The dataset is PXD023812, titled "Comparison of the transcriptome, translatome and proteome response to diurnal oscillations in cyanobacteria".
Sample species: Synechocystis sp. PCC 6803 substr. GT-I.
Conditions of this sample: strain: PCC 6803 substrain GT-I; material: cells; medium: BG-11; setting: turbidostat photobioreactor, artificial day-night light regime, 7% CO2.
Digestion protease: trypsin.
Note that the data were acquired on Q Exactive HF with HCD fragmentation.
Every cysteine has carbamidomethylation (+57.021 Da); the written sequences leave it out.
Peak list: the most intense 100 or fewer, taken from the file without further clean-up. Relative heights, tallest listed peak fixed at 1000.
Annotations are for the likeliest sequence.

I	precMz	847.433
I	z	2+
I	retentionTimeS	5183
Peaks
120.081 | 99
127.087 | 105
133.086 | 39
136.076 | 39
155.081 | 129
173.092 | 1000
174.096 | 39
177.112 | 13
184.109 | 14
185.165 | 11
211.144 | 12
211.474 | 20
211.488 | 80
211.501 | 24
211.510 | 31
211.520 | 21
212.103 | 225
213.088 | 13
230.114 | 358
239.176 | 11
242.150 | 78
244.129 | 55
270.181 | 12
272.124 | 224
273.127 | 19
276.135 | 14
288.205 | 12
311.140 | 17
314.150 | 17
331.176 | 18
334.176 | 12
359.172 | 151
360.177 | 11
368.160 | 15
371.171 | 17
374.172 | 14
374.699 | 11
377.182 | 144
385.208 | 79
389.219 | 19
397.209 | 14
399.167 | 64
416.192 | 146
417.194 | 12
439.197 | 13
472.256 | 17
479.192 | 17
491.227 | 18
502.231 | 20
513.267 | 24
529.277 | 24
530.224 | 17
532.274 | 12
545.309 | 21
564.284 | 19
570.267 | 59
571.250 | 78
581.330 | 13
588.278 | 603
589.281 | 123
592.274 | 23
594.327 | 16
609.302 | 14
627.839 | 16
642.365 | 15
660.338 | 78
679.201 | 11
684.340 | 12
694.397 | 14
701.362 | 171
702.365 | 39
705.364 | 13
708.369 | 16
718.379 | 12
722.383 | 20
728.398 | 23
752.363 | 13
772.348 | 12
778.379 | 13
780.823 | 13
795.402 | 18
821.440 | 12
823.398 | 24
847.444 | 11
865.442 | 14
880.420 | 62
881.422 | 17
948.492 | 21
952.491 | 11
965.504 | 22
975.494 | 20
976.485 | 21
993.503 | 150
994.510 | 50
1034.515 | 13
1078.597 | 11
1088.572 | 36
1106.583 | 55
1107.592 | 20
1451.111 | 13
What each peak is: y2 +PG at 173.092, y3 +G at 230.114, y4 +F at 377.182, y5 +N at 491.227, y6 +P at 588.278, y7 +L at 701.362, b3 +DGV at 272.124, b4 +L at 385.208, b5 +Q at 513.267, b6 +F at 660.338, b7 +Y at 823.398, b8 +G at 880.420, b9 +L at 993.503, b10 +L at 1106.583, y2-18 at 155.081, y3-18 at 212.103, y4-18 at 359.172, y6-17 at 571.250, y7-17 at 684.340, b9-18 at 975.494, b9-17 at 976.485, b10-18 at 1088.572, a3 at 244.129, a7 at 795.402, a9 at 965.504, a10 at 1078.597, LP internal at 211.144, LQ internal at 242.150, GVL internal at 270.181, QF internal at 276.135, FY internal at 311.140, YGL internal at 334.176, FYG internal at 368.160, LQF internal at 389.219, PNFG internal at 416.192, QFY internal at 439.197, LPNF internal at 472.256, immonium F at 120.081, immonium Y at 136.076, y2 M+1 at 174.096, b3 M+1 at 273.127, y4-18 M+1 at 360.177, PNFG internal M+1 at 417.194, y6 M+1 at 589.281, y7 M+1 at 702.365, b8 M+1 at 881.422, b9 M+1 at 994.510, b10 M+1 at 1107.592
Proposed peptides:
  DGVLQFYGLLPNFGPG (confidence 0.99)
PTMs: none
Elemental formula: C81H116N18O22
Calculated monoisotopic mass: 1692.8512 Da
Bonds covered: 12 of 15
Species: Synechocystis sp.
Peptide ends: one end was not made by the enzyme
Order not fixed by the main ion series: D1-V3, P15-G16